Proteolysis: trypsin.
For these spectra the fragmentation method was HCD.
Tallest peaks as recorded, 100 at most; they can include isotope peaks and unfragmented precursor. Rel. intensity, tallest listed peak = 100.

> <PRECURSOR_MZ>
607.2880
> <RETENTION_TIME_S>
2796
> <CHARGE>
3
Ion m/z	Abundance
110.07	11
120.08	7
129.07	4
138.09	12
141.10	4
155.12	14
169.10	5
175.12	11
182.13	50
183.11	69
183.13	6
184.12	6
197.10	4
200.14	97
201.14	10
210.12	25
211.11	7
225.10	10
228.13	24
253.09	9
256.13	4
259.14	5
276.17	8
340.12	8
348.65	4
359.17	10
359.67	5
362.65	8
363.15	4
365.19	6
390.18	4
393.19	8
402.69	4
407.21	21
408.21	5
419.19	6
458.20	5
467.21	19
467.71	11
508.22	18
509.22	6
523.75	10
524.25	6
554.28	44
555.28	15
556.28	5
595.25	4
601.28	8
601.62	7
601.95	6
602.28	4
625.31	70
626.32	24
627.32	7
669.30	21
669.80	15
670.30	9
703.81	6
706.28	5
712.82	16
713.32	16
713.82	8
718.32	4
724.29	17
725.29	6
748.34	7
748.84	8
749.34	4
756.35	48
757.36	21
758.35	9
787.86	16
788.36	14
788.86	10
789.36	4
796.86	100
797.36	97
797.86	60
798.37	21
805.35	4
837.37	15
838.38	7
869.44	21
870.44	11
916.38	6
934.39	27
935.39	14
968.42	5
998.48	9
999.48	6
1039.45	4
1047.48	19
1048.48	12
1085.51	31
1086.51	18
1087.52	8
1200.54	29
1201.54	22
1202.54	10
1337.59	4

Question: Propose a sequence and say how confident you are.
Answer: QVPASHDSELMAFMTR
Posterior probability: 99%

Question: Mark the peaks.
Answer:
immonium H: 110.07
immonium F: 120.08
int. PA-CO: 141.10
int. PA: 169.10
y1: 175.12
int. SH-CO: 197.10
a2: 200.14
a2 iso1: 201.14
b2-H2O: 210.12
b2-NH3: 211.11
int. SH: 225.10
b2: 228.13
int. HD: 253.09
int. PAS: 256.13
y2-NH3: 259.14
y2: 276.17
int. SHD: 340.12
b7-H2O²⁺: 359.17
b7-H2O²⁺ iso1: 359.67
y3-NH3: 390.18
int. PASH: 393.19
b8-H2O²⁺: 402.69
y3: 407.21
y3 iso1: 408.21
b9-H2O²⁺: 467.21
b9-H2O²⁺ iso1: 467.71
int. PASHD: 508.22
int. PASHD iso1: 509.22
b10-H2O²⁺: 523.75
b10-H2O²⁺ iso1: 524.25
y4: 554.28
y4 iso1: 555.28
y4 iso2: 556.28
int. PASHDS: 595.25
precursor-H2O³⁺: 601.28
precursor-H2O³⁺ iso1: 601.62
precursor-H2O³⁺ iso2: 601.95
precursor-H2O³⁺ iso3: 602.28
y5: 625.31
y5 iso1: 626.32
y5 iso2: 627.32
y11²⁺: 669.30
y11²⁺ iso1: 669.80
y11²⁺ iso2: 670.30
y12-H2O²⁺: 703.81
y12²⁺: 712.82
y12²⁺ iso1: 713.32
y12²⁺ iso2: 713.82
b7-NH3: 718.32
y13²⁺: 748.34
y13²⁺ iso1: 748.84
y13²⁺ iso2: 749.34
y6: 756.35
y6 iso1: 757.36
y14-H2O²⁺: 787.86
y14-H2O²⁺ iso1: 788.36
y14-H2O²⁺ iso2: 788.86
y14-H2O²⁺ iso3: 789.36
y14²⁺: 796.86
y14²⁺ iso1: 797.36
y14²⁺ iso2: 797.86
y14²⁺ iso3: 798.37
b8-NH3: 805.35
y7: 869.44
y7 iso1: 870.44
b9-NH3: 934.39
b9-NH3 iso1: 935.39
y8: 998.48
y8 iso1: 999.48
b10-NH3: 1047.48
b10-NH3 iso1: 1048.48
y9: 1085.51
y9 iso1: 1086.51
y9 iso2: 1087.52
y10: 1200.54
y10 iso1: 1201.54
y10 iso2: 1202.54
y11: 1337.59